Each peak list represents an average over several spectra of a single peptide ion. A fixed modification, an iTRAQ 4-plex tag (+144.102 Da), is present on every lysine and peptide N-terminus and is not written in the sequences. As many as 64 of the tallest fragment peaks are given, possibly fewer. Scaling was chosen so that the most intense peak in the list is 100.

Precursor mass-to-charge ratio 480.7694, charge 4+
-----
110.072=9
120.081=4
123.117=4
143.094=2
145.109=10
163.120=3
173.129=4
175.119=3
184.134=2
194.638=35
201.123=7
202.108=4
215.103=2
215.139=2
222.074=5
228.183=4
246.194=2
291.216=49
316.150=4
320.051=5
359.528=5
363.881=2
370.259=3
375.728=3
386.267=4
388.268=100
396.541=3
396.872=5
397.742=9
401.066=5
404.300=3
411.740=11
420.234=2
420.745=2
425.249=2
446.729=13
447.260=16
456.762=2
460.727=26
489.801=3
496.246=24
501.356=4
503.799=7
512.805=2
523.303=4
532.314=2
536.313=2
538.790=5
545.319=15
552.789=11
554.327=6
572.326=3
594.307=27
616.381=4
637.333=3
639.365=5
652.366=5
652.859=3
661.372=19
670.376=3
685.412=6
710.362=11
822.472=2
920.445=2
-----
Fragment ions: y1 at 291.216, y2 at 388.268, y2++ at 194.638, y3 at 501.356, y4 at 616.381, b6 at 920.445, b6++ at 460.727, b7++ at 496.246, b8++ at 552.789, b11++ at 710.362, y2-H2O at 370.259, b4-H3PO4 at 572.326, b5-H3PO4 at 685.412, b6-H3PO4 at 822.472, b6-H3PO4++ at 411.740, b7-H3PO4++ at 447.260, b8-H3PO4++ at 503.799, b9-H3PO4++ at 554.327, b9-H2O++ at 594.307, b11-H3PO4++ at 661.372, int. TV-CO at 173.129, int. TV at 201.123, int. VD at 215.103, int. LT at 215.139, int. TVD at 316.150, immonium H at 110.072, tag ion at 145.109
Possible identities:
1. TRTS(ph)LHALTVDLPK (confidence 0.60)
2. T(ph)RTSLHALTVDLPK (confidence 0.25)
3. TRT(ph)SLHALTVDLPK (confidence 0.15)
The doubt is over which residue is modified.
Source protein: FERM, ARHGEF and pleckstrin domain-containing protein 2 (Farp2, Q91VS8)
Species: Mus musculus

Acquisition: Sample source (organism): Mus musculus. Ions fragmented via HCD.